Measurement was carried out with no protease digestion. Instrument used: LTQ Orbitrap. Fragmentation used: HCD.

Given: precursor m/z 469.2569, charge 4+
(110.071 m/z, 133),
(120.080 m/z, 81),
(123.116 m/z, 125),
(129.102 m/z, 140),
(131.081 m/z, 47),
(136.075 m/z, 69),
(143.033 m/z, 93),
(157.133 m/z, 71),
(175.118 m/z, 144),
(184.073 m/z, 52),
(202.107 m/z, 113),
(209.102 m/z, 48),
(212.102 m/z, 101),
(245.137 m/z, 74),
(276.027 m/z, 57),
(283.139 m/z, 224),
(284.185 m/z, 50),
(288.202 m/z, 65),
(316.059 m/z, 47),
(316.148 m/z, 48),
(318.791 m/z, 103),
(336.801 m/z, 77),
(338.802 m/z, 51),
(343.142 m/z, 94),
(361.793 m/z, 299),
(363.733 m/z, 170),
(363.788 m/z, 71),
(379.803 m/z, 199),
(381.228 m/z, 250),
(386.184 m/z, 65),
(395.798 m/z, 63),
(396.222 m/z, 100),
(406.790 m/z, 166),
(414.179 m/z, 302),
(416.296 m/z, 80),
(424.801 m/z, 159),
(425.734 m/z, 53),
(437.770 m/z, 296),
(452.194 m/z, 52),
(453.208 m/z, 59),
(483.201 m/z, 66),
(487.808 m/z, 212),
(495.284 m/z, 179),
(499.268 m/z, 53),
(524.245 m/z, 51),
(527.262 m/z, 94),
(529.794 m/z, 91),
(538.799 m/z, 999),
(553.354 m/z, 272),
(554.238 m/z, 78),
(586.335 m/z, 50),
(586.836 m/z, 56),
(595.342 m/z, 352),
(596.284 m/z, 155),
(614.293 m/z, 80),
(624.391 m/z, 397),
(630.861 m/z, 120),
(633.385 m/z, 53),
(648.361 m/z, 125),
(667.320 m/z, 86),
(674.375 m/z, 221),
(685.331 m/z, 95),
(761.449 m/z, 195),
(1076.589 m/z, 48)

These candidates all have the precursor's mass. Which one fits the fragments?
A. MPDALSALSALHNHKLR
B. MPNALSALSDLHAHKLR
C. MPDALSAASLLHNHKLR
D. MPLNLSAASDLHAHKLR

(B)

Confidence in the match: confident, 98%
Peak assignments: 175.12 (y1) | 288.20 (y2) | 416.30 (y3) | 553.35 (y4) | 624.39 (y5) | 761.45 (y6) | 381.23 (y6²⁺) | 437.77 (y7²⁺) | 495.28 (y8²⁺) | 1076.59 (y9) | 538.80 (y9²⁺) | 595.34 (y10²⁺) | 630.86 (y11²⁺) | 674.38 (y12²⁺) | 343.14 (b3) | 414.18 (b4) | 527.26 (b5) | 614.29 (b6) | 685.33 (b7) | 529.79 (y9-H2O²⁺) | 586.34 (y10-H2O²⁺) | 596.28 (b6-H2O) | 667.32 (b7-H2O) | 386.18 (a4) | 499.27 (a5) | 209.10 (internal HA) | 212.10 (internal PN) | 283.14 (internal PNA) | 316.15 (internal LSD) | 396.22 (internal PNAL) | 453.21 (internal SDLH) | 110.07 (immonium H) | 586.84 (y10-H2O²⁺+i)